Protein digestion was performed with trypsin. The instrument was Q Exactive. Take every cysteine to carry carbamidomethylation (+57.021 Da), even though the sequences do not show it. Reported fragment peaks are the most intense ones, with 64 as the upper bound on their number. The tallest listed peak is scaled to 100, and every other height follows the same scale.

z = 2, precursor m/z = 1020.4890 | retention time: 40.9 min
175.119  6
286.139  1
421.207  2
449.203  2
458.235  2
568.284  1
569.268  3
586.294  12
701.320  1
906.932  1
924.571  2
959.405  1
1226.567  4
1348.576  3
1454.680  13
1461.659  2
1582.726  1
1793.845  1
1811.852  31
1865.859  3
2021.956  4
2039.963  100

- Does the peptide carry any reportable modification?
  Modifications to report: none.

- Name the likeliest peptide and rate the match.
  IDGYIISYREEDQPADR
Assignment confidence: 99%
Could also be: none in contention

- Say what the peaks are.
  175.119: y1, 286.139: b3, 421.207: a4, 449.203: b4, 458.235: y4, 568.284: y5-H2O, 569.268: y5-NH3, 586.294: y5, 701.320: y6, 959.405: y8, 1348.576: y11-NH3, 1454.680: b12, 1461.659: y12-NH3, 1582.726: b13, 1793.845: y15-H2O, 1811.852: y15, 1865.859: b16, 2039.963: p

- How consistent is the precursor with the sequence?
  Calculated m/z: 1020.4871; error: +1.9 ppm.

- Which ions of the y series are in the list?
  y1, y4, y5, y6, y8 and y15.